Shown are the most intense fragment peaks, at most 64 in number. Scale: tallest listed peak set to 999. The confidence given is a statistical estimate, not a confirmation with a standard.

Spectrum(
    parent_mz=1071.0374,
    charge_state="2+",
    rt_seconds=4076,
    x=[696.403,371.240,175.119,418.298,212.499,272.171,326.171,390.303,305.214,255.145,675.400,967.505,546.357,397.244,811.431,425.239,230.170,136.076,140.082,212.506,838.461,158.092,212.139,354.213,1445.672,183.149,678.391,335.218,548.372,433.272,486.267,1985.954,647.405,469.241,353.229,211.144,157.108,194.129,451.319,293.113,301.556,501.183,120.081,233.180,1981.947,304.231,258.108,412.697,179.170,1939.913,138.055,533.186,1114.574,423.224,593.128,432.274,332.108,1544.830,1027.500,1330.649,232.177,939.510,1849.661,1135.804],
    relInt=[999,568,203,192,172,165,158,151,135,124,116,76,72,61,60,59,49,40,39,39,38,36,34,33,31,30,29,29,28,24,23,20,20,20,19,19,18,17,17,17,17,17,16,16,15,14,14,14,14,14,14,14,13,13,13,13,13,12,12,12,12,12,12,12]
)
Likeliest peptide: (tmtpro)-IQEYEFTDDPIDVPR - very high
Molecular formula: C90[13C]7H146N20[15N]2O32
Theoretical neutral mass: 2140.0649 Da
Mass error: -2.2 ppm
Share of listed intensity explained: 82%
Backbone bonds with an ion: 12 of 14
Peak labels: [(120.081, "imm F"), (136.076, "imm Y"), (157.108, "y_1-18"), (158.092, "y_1-17"), (175.119, "y_1"), (183.149, "int PI-28"), (211.144, "int PI"), (255.145, "y_2-17"), (258.108, "int QE"), (272.171, "y_2"), (293.113, "int EY"), (305.214, "tag ion"), (326.171, "int DPI"), (332.108, "int TDD"), (353.229, "y_3-18"), (354.213, "y_3-17"), (371.240, "y_3"), (390.303, "a_1"), (418.298, "b_1"), (425.239, "int PIDV"), (469.241, "y_4-17"), (486.267, "y_4"), (546.357, "b_2"), (647.405, "a_3"), (675.400, "b_3"), (678.391, "y_6-18"), (696.403, "y_6"), (811.431, "y_7"), (838.461, "b_4"), (939.510, "a_5"), (967.505, "b_5"), (1027.500, "y_9"), (1114.574, "b_6"), (1330.649, "b_8"), (1445.672, "b_9")]

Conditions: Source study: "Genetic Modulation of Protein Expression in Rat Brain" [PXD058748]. The sample comes from Rattus norvegicus. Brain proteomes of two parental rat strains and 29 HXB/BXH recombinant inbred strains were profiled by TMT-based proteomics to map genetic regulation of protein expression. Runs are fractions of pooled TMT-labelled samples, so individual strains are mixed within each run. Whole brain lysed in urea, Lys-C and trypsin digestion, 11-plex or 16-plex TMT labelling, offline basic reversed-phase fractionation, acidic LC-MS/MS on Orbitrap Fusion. The sample: material: whole brain. The proteins were cleaved with trypsin. Instrument: Orbitrap Fusion, HCD.